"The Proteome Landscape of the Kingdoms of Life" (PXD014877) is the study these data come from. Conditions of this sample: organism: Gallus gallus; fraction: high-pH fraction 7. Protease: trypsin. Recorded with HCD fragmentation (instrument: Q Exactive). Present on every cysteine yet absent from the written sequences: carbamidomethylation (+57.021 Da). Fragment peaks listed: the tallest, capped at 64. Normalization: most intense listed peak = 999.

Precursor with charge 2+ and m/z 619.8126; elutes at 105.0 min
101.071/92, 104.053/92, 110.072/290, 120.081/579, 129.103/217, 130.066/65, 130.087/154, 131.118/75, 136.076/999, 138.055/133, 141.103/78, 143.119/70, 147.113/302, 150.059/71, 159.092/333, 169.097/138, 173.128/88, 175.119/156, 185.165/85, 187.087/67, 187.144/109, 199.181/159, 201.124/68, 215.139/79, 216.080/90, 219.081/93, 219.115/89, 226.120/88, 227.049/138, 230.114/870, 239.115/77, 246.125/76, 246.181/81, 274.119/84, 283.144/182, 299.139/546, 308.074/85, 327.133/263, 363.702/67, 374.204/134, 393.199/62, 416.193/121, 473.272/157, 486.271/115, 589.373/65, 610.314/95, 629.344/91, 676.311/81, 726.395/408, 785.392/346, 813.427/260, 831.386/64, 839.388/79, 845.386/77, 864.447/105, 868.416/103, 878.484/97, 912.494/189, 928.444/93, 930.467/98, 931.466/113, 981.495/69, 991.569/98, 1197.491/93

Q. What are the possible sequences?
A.
#1 YYVSPPQWAK, 99%

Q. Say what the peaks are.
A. immonium Y 136.076, a2 299.139, y6 726.395, immonium W 159.092, y1 147.113, b2 327.133, y7 813.427, y1-H2O 129.103, y8 912.494, y1-NH3 130.087, immonium Q 101.071, y5 629.344, y2-NH3 201.124, y6^2 363.702

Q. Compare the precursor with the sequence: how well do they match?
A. The error is -2.0 ppm, given a calculated m/z of 619.8139.

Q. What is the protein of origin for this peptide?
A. DENN domain containing 4C (DENND4C, A0A8V0YX50, Gallus gallus), residues 762 to 771.